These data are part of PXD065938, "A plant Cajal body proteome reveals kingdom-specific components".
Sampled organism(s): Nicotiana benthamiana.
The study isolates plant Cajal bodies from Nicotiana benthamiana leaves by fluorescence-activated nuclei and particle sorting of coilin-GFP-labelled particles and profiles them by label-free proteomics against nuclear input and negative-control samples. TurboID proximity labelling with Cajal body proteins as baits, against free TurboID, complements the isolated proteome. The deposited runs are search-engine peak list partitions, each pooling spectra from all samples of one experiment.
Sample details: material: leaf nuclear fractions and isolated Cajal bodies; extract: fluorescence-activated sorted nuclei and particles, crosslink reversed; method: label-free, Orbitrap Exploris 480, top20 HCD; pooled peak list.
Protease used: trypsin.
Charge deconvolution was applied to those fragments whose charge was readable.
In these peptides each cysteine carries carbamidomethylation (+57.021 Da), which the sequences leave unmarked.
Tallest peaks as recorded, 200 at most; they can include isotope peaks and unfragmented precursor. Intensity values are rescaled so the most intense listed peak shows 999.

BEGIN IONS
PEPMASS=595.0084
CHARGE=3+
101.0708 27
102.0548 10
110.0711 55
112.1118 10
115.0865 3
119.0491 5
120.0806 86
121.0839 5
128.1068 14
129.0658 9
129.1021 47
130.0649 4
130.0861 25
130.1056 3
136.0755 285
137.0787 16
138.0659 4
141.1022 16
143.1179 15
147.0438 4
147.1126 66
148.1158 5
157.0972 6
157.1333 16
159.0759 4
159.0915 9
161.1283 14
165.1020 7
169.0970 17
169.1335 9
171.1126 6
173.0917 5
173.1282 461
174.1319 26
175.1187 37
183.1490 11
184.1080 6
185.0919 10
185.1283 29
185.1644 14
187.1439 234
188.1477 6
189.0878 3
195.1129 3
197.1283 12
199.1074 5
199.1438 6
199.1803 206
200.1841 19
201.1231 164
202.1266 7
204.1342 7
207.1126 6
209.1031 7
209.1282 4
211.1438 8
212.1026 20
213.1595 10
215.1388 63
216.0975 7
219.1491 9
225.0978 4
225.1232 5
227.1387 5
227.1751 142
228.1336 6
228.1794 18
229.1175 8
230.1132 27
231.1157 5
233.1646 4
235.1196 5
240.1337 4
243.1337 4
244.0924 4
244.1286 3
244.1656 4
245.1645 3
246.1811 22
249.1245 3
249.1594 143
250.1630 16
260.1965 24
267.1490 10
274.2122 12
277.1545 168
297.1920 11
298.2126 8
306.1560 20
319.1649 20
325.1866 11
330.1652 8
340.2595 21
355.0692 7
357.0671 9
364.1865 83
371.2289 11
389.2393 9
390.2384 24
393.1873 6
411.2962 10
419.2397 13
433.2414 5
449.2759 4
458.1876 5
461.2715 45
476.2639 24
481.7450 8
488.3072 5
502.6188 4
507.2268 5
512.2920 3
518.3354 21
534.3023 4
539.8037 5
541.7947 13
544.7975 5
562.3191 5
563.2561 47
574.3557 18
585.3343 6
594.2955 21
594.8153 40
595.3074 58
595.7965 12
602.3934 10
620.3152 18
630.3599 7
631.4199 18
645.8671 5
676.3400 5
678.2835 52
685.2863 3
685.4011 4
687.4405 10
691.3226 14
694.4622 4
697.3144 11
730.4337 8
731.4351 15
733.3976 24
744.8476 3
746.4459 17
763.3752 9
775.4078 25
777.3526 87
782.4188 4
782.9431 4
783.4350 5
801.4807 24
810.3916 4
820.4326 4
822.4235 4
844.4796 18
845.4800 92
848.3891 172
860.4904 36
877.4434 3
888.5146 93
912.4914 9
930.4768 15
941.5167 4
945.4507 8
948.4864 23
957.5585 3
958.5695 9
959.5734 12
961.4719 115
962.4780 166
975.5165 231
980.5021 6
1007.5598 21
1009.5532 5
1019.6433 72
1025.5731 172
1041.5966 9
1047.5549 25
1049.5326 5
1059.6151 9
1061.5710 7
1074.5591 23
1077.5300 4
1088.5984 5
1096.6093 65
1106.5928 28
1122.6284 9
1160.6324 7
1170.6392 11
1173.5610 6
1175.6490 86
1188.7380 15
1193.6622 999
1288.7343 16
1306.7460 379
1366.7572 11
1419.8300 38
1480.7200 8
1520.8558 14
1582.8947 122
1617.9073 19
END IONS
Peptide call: SLYIIPAHSNLISQVK 99%
Error: -0.3 ppm
Matched intensity: 60%
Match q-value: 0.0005
Precursor neutral mass: 1782.003 Da
Order not shown by the fragments: S1-L2, S13-Q14
Interpreted peaks: 1193.6622 (y(11)), 173.1282 (a(2)), 1306.7460 (y(12)), 136.0755 (immonium Y), 199.1803 (internal-II-CO), 1025.5731 (y(9)), 277.1545 (internal-LY), 201.1231 (b(2)), 249.1594 (internal-LY-CO), 227.1751 (internal-II), 1582.8947 (y(14)), 888.5146 (y(8)), 1175.6490 (y(11)-H2O), 364.1865 (b(3)), 147.1126 (y(1)), 1096.6093 (y(10)), 110.0711 (immonium H), 129.1021 (y(1)-H2O), 461.2715 (y(4)), 1419.8300 (y(13)), 101.0708 (immonium Q), 174.1319 (a(2)+i), 130.0861 (y(1)-NH3), 390.2384 (internal-LYI), 801.4807 (y(7)), 246.1811 (y(2)), 1007.5598 (y(9)-H2O), 306.1560 (internal-PAH), 200.1841 (internal-II-CO+i), 574.3557 (y(5)), 228.1794 (internal-II+i), 620.3152 (internal-PAHSNL), 169.0970 (internal-PA), 250.1630 (internal-LY-CO+i), 141.1022 (internal-PA-CO), 137.0787 (immonium Y+i), 1288.7343 (y(12)-H2O), 419.2397 (internal-IPAH), 183.1490 (internal-IP-CO), 687.4405 (y(6)), 211.1438 (internal-IP), 202.1266 (b(2)+i), 216.0975 (internal-SQ), 209.1031 (internal-AH), 393.1873 (internal-PAHS), 228.1336 (internal-NL), 783.4350 (y(14)-NH3²⁺), 539.8037 (y(10)-H2O²⁺), 148.1158 (y(1)+i), 507.2268 (internal-PAHSN), 782.9431 (y(14)-H2O²⁺), 225.0978 (internal-HS), 130.1056 (y(1)-H2O+i)